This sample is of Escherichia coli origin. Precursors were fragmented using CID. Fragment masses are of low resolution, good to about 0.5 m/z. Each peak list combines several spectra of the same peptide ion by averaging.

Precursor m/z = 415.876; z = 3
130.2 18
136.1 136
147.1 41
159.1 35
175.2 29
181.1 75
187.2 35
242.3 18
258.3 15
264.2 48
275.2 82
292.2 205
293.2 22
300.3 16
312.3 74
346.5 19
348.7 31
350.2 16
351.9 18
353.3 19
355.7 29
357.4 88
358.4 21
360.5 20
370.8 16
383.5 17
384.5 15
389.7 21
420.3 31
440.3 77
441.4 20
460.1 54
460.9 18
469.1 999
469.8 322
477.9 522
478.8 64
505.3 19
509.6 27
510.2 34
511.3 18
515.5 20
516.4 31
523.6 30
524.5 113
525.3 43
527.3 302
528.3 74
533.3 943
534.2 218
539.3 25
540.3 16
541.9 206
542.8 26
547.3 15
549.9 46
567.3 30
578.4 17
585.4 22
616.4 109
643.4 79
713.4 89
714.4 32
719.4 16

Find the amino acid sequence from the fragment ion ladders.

The neutral mass calculated from the precursor m/z 415.876 and charge 3+ is 1244.606 Da.

Take water plus a proton (19.018) as the start and read the y series from the C-terminus:
y1 175.2: +156.2 = R
y2 312.3: +137.1 = H
y3 440.3: +128.0 = K/Q
y4 527.3: +87.0 = S
y5 713.4: +186.1 = W
MH+ - last y ion: 532.2 = a stretch of undetermined residues

Take a proton (1.007) as the start and read the b series from the N-terminus:
b2 292.2: +291.2 = tentatively K/Q + Y, order unknown
b3 420.3: +128.1 = K/Q
b4 533.3: +113.0 = L/I
b5 719.4: +186.1 = W

Result: {291.2}(K/Q)LWS(K/Q)HR, incomplete where a mass is shown. Mass does not tell L from I, so L stands for either.

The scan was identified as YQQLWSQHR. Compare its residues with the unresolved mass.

Gap 291.2 -> YQ (291.122)
Whole peptide: calculated 1244.605 Da, measured 1244.606.

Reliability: 0.99
Labelled peaks:
533.3  b4
477.9  y7^2+
527.3  y4
534.2  b4 isotope
541.9  y8^2+
292.2  b2
136.1  imm(Y)
713.4  y5
357.4  y5^2+
275.2  b2-NH3
440.3  y3
312.3  y2
528.3  y4 isotope
159.1  imm(W)
714.4  y5 isotope
420.3  b3
175.2  y1
441.4  y3 isotope
719.4  b5